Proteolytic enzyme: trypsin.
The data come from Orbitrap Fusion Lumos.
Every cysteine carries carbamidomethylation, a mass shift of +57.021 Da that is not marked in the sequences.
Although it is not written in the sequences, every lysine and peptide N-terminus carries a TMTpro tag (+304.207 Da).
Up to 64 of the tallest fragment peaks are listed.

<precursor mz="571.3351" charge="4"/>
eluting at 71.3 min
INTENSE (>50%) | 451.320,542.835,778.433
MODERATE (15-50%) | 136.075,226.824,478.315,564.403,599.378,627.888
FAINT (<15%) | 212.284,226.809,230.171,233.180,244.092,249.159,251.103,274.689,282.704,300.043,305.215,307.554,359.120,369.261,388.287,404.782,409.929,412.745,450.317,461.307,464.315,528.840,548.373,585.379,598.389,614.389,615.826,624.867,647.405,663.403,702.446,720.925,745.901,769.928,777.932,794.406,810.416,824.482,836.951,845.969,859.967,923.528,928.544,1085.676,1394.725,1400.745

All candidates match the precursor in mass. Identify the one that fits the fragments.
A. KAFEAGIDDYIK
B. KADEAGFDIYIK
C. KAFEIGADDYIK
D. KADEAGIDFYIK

KAFEIGADDYIK, choice C. b and y ions matched to peaks: 11 for A, 7 for B, 13 for C and 7 for D.

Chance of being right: 99%
Assignments:
ion	m/z
Y immonium	136.08
int. GAD	244.09
y2^2+	282.70
whole tag	305.22
int. GADD	359.12
b1^2+	369.26
b2^2+	404.78
y4-H2O^2+	412.75
y1	451.32
b3^2+	478.32
b4^2+	542.84
y2	564.40
b5^2+	599.38
b6^2+	627.89
b7^2+	663.40
b8^2+	720.93
b9^2+	778.43
y4-H2O	824.48
b10^2+	859.97